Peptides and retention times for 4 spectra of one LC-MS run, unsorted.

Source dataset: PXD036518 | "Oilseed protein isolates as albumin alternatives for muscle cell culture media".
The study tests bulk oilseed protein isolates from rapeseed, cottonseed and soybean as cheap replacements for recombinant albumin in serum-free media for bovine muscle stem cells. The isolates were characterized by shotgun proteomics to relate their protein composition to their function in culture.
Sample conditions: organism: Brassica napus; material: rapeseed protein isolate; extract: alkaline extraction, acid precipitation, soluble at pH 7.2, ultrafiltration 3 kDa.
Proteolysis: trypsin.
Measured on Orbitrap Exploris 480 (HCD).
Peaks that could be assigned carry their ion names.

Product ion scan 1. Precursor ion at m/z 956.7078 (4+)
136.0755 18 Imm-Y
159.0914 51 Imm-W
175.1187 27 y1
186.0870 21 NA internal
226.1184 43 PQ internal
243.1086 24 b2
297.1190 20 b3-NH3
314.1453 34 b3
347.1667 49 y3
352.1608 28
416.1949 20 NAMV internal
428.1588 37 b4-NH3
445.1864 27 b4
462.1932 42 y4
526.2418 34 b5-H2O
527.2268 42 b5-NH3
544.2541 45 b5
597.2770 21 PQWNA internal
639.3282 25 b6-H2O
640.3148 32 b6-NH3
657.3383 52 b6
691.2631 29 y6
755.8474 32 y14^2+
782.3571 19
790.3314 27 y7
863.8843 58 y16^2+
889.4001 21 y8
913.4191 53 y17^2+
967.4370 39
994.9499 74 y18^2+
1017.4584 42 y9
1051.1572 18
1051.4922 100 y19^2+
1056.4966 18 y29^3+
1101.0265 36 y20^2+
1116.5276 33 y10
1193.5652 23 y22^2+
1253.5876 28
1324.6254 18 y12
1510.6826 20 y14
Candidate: QNAMVLPQWNANANAVLYVTDGEAHVQVVNDN[+0.9840]GDR - very high
tR = 61.3 min

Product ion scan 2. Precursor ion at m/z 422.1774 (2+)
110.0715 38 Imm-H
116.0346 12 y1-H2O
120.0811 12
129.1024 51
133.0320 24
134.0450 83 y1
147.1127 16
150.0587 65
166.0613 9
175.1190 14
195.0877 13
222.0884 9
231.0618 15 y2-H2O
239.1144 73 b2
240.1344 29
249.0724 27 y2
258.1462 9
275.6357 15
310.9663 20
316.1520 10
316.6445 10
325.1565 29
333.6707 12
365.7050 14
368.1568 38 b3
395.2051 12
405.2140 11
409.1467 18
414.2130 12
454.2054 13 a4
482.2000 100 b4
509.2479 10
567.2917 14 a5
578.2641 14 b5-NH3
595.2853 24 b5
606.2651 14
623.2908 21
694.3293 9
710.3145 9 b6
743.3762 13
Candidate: THENIDD - very high
tR = 29.7 min

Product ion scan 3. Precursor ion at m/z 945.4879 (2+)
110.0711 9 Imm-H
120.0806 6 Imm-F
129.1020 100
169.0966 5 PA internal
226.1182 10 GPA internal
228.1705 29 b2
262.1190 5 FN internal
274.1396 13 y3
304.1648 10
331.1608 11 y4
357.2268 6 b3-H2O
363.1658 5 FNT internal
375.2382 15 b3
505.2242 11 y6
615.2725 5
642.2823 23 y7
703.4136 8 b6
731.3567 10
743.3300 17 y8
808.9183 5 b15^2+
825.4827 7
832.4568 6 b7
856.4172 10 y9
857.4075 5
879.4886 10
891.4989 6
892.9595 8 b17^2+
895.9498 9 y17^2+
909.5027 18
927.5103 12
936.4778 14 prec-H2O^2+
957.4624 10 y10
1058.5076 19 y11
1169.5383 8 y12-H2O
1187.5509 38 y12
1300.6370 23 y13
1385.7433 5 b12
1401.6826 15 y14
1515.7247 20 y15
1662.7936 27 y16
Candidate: VKFNTIETTLTHSSGPAS - very high
tR = 43.8 min

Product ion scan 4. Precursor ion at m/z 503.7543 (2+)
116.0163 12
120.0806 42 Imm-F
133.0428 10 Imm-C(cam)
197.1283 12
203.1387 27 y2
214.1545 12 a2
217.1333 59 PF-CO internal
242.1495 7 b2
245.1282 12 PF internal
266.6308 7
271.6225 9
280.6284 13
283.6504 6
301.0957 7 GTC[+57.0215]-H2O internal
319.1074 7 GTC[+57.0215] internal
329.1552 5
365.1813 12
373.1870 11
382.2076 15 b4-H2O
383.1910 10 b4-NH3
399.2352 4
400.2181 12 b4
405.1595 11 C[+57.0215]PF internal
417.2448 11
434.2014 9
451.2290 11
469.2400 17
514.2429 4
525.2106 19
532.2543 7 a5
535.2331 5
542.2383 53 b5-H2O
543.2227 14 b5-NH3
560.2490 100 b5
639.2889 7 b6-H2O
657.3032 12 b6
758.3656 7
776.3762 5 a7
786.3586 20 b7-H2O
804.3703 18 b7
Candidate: QIGTC[+57.0215]PFIA - very high
tR = 54.5 min